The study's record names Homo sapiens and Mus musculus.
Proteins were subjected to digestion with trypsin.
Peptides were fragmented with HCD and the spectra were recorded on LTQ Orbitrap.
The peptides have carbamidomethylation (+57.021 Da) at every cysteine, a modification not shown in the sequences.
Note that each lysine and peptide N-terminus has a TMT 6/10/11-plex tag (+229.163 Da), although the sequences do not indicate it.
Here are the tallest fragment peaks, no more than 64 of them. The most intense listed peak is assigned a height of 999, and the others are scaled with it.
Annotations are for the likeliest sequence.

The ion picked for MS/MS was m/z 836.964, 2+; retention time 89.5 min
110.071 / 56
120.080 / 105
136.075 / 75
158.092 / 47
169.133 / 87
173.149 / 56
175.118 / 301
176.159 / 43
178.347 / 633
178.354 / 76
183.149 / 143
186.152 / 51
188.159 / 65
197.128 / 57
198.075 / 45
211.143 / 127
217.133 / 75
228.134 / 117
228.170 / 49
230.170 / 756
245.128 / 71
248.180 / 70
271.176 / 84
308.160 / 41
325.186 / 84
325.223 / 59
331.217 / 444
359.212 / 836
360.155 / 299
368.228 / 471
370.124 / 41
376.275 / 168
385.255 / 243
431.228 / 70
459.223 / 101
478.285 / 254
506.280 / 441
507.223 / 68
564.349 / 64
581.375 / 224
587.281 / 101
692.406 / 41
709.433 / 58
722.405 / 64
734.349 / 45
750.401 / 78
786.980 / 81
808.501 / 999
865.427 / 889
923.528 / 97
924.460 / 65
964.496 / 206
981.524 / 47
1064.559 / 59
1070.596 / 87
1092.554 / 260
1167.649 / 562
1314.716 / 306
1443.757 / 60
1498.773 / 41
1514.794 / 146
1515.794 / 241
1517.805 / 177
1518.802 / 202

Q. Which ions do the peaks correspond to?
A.
m/z 175.12: y1 +R
m/z 385.26: y3 +PL
m/z 581.38: y5 +PV
m/z 709.43: y6 +Q
m/z 808.50: y7 +V
m/z 923.53: y8 +D
m/z 1070.60: y9 +F
m/z 1167.65: y10 +P
m/z 1314.72: y11 +F
m/z 359.21: b1 +E
m/z 506.28: b2 +F
m/z 750.40: b4 +PF
m/z 865.43: b5 +D
m/z 964.50: b6 +V
m/z 1092.55: b7 +Q
m/z 158.09: y1-NH3
m/z 271.18: y2-NH3
m/z 368.23: y3-NH3
m/z 564.35: y5-NH3
m/z 692.41: y6-NH3
m/z 331.22: a1
m/z 478.29: a2
m/z 722.41: a4
m/z 1064.56: a7
m/z 169.13: PV-CO internal
m/z 183.15: PL-CO internal
m/z 197.13: PV internal
m/z 211.14: PL internal
m/z 217.13: FP-CO internal
m/z 228.13: VQ internal
m/z 245.13: FP internal
m/z 325.19: VQP internal
m/z 360.16: PFD internal
m/z 459.22: PFDV internal
m/z 507.22: FPFD internal
m/z 587.28: PFDVQ internal
m/z 120.08: imm F
m/z 230.17: cleaved tag

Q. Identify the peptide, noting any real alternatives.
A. EFPFDVQPVPLR
Conf.: high